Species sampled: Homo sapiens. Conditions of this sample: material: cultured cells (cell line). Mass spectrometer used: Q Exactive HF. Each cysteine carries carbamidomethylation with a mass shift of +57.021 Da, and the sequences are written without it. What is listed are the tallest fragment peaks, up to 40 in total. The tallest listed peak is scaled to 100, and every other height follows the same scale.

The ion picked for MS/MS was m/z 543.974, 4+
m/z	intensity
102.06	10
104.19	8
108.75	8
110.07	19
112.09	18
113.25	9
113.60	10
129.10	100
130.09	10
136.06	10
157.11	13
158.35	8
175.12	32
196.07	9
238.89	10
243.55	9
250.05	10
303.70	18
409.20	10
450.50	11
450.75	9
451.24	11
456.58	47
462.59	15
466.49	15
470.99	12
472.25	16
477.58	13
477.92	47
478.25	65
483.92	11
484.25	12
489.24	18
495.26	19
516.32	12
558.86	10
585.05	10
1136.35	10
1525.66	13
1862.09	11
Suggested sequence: no reliable match